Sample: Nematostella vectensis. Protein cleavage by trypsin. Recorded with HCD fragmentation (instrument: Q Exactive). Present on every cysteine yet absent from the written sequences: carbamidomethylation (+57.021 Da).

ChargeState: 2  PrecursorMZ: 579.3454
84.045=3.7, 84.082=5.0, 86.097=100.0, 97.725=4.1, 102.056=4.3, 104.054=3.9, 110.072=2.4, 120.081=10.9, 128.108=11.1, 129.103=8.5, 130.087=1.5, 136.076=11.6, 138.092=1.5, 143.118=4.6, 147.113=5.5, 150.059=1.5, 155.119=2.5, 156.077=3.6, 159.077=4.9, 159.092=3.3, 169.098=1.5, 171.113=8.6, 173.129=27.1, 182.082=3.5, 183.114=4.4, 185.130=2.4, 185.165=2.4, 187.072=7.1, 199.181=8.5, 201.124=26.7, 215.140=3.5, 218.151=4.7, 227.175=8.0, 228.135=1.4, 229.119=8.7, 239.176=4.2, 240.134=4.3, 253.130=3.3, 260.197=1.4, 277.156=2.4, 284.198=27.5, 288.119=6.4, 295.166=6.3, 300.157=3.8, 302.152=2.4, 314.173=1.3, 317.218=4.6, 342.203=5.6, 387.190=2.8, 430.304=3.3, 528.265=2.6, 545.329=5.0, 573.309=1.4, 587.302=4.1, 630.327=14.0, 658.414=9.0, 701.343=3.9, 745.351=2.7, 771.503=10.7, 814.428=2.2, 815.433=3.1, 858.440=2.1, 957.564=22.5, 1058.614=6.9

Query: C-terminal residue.
Lysine, symbol K.

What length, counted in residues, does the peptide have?
It has 11 residues.

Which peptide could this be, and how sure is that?
VTGEILDIVAK
Certainty: near certain

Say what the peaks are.
147.113  y1
218.151  y2
317.218  y3
430.304  y4
545.329  y5
658.414  y6
771.503  y7
957.564  y9
1058.614  y10
201.124  b2
387.190  b4
129.103  y1-18
130.087  y1-17
183.114  b2-18
240.134  b3-18
173.129  a2
143.118  int(VA-28)
159.077  int(TG)
171.113  int(VA)
187.072  int(GE)
199.181  int(IL-28)
227.175  int(IL)
229.119  int(LD)
284.198  int(IVA)
288.119  int(TGE)
300.157  int(GEI)
342.203  int(ILD)
84.045  immonium E-18
84.082  immonium K-17
86.097  immonium L/I
102.056  immonium E

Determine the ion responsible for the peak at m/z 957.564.
The identity of the m/z 957.564 peak is y9: the last 9 residues (GEILDIVAK), charge 1+.

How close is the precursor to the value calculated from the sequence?
The error is +5.1 ppm, given a calculated m/z of 579.3424.